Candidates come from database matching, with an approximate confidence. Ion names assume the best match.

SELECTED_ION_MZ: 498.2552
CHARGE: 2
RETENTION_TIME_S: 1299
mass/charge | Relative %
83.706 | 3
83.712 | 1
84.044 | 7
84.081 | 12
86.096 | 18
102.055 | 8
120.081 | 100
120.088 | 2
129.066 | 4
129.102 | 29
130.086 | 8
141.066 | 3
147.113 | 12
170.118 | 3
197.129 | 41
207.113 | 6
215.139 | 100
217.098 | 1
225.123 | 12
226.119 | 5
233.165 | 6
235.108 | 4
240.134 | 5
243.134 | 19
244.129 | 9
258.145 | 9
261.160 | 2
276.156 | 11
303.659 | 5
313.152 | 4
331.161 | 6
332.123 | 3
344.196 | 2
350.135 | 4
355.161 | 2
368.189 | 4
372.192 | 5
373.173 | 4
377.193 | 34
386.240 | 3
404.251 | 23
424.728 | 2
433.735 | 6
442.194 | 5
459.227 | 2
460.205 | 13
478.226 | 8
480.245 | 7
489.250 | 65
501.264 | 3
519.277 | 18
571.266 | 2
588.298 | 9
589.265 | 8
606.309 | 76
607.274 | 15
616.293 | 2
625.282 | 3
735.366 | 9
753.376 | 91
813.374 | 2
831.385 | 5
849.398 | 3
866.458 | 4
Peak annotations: 147.113: y1; 276.156: y2; 404.251: y3; 519.277: y4; 606.309: y5; 303.659: y5 2+; 753.376: y6; 377.193: y6 2+; 866.458: y7; 433.735: y7 2+; 243.134: b2; 849.398: b7; 129.102: y1-H2O; 130.086: y1-NH3; 258.145: y2-H2O; 386.240: y3-H2O; 501.264: y4-H2O; 588.298: y5-H2O; 735.366: y6-H2O; 368.189: y6-H2O 2+; 424.728: y7-H2O 2+; 225.123: b2-H2O; 372.192: b3-H2O; 459.227: b4-H2O; 831.385: b7-H2O; 102.055: a1; 215.139: a2; 489.250: parent-H2O 2+; 207.113: int(FS-CO); 217.098: int(FS-H2O); 233.165: int(LF-CO); 235.108: int(FS); 244.129: int(DK); 261.160: int(LF); 313.152: int(SDK-H2O); 331.161: int(SDK); 332.123: int(FSD-H2O); 350.135: int(FSD); 355.161: int(DKE-H2O); 373.173: int(DKE); 460.205: int(SDKE); 478.226: int(FSDK); 84.044: E-H2O immonium; 84.081: K-NH3 immonium; 86.096: L/I immonium; 120.081: F immonium
Top hit: ELFSDKEK - toss-up or EIFSDKEK - toss-up
Neutral mass: 994.496 Da

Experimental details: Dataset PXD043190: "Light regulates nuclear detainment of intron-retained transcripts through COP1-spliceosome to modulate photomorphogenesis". Source organism: Arabidopsis thaliana. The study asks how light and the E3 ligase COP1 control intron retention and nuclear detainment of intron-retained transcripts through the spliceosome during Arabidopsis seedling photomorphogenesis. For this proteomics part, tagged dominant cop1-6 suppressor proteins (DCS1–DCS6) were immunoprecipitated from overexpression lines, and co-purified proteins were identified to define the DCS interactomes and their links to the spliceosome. Conditions of this sample: genotype: DCS1 overexpression (YFP tag); treatment: immunoprecipitation bait DCS1 (YFP tag). Enzymatic digestion was performed using trypsin. Recorded with HCD fragmentation (instrument: Orbitrap Fusion).